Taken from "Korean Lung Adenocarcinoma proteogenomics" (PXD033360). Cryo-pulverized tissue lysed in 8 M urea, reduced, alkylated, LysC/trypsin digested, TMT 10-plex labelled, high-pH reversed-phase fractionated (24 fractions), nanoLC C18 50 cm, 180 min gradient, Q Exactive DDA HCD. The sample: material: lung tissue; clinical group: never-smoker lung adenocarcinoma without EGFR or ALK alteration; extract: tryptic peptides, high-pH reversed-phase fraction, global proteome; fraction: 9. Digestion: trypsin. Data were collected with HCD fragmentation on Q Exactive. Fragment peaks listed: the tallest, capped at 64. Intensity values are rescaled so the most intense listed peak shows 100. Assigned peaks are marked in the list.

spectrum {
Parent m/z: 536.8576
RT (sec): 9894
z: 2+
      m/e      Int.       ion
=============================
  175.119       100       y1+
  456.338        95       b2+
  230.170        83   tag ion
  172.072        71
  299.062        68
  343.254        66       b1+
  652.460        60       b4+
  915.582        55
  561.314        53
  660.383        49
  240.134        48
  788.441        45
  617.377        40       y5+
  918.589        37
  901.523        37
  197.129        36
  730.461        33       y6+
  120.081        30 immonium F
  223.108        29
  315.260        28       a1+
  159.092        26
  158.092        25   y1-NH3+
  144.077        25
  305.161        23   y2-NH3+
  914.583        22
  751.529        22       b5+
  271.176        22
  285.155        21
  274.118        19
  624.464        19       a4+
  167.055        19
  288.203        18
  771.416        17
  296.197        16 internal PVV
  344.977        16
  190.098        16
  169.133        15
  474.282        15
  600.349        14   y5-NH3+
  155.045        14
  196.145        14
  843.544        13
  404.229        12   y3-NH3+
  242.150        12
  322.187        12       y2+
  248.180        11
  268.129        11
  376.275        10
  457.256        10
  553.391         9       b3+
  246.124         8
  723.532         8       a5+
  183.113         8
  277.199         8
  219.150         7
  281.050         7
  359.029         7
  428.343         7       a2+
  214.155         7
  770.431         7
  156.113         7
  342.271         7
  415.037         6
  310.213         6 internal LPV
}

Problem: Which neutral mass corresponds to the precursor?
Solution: 1071.701 Da, the result of (m/z minus 1.00728) times 2.

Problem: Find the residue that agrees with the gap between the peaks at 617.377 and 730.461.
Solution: Subtraction gives 113.084, which matches the residue mass of leucine or isoleucine (L/I) (113.084).

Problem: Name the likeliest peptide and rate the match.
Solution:
1. (tmt)-LLPVVFR (high, 99%)

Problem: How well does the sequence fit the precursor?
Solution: Error -0.1 ppm vs. calculated m/z 536.8576.

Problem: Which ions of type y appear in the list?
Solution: y1, y2, y5 and y6.

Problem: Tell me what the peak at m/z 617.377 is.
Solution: m/z 617.377 = y5+; the last 5 residues (PVVFR), charge 1+.